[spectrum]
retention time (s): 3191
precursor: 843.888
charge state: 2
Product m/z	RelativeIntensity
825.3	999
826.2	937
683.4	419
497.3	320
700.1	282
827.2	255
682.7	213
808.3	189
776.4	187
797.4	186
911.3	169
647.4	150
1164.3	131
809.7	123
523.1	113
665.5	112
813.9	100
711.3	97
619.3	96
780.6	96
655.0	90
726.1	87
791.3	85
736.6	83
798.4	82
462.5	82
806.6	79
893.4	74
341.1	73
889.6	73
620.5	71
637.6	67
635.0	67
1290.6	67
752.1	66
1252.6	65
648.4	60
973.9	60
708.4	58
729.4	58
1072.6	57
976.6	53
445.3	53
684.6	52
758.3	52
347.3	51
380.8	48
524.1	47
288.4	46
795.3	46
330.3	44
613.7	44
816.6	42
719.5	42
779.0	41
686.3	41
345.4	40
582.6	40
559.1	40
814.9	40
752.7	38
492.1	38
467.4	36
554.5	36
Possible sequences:
* YALSFESLGPVDM(+15.99)NQ (confidence 85%)
* none of these (confidence 15%)
Modified residues: oxidation on M13
Molecular formula: C74H111N17O26S
Explained peaks: 683.4 = a6, 776.4 = y7, 911.3 = b8, 523.1 = y4, 711.3 = b6, 893.4 = b8-H2O, 889.6 = y8, 1252.6 = y11, 758.3 = y7-H2O, 524.1 = y4 13C, 330.3 = b3-H2O

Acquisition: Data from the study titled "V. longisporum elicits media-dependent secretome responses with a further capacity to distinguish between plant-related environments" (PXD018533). Source organism: Verticillium longisporum. Experimental condition: strain: Vl43; material: culture supernatant (exoproteome); medium: simulated xylem medium; time: 4 days in test medium after 4 days pre-culture. The digest was prepared with trypsin. MS instrument: LTQ Orbitrap Velos | fragmentation: CID. Fragments were measured at unit resolution, so match them within 0.5 m/z.